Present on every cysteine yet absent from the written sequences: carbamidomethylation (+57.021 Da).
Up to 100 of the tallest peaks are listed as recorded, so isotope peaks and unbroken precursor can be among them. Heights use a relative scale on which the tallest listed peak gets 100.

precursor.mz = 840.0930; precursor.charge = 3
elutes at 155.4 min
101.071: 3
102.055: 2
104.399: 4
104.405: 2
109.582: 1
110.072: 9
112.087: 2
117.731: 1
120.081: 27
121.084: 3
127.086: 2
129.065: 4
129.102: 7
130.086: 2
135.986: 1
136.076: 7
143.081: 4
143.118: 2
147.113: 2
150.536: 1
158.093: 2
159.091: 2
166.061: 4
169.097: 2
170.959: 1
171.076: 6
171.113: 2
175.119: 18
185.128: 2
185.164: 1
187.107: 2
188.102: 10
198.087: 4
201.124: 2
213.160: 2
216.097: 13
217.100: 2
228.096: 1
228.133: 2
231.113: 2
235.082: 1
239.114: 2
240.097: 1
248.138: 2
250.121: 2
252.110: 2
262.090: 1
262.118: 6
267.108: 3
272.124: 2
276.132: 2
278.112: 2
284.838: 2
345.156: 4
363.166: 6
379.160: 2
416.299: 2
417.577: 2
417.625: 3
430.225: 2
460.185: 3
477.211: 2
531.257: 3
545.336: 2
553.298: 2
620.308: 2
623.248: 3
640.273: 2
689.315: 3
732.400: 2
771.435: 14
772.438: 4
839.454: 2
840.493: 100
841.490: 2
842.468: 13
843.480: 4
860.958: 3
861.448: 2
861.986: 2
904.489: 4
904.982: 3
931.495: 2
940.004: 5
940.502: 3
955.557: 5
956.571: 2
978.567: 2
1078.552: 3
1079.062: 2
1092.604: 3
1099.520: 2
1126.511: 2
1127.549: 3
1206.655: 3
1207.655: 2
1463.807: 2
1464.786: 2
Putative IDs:
  NTFNYASTGVGSLNHLAPEELKR, very high
Precursor error: -1.6 ppm
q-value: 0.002
Protein: Tripartite tricarboxylate transporter family receptor (L490_4003, A0ABR4RAA5)
Protein positions: 154-176
Taxon: Bordetella bronchiseptica
Observed mass: 2517.257 Da
Fragment matches: 175.12: y1, 416.30: y3, 545.34: y4, 771.44: y6, 842.47: y7, 955.56: y8, 1092.60: y9, 1206.66: y10, 1463.81: y13, 732.40: y13^2+, 860.96: y16^2+, 904.49: y17^2+, 940.00: y18^2+, 1078.55: y20^2+, 216.10: b2, 363.17: b3, 477.21: b4, 640.27: b5, 158.09: y1-NH3, 931.50: y18-NH3^2+, 198.09: b2-H2O, 345.16: b3-H2O, 460.19: b4-NH3, 623.25: b5-NH3, 1099.52: b21-H2O^2+, 188.10: a2, 169.10: internal AP, 185.13: internal LA, 201.12: internal SL, 228.13: internal LN, 252.11: internal NH, 262.12: internal FN, 278.11: internal NY, 102.06: imm. E, 110.07: imm. H, 112.09: imm. R-NH3, 120.08: imm. F, 136.08: imm. Y, 121.08: imm. F 13C, 217.10: b2 13C, 772.44: y6 13C, 940.50: y18^2+ 13C, 1079.06: y20^2+ 13C, 1207.66: y10 13C

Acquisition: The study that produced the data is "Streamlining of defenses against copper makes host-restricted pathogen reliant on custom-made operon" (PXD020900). The analysed material came from Bordetella bronchiseptica. Sample details: material: cells; medium: Stainer-Scholte medium. The proteins underwent trypsin digestion. Data were collected on Q Exactive.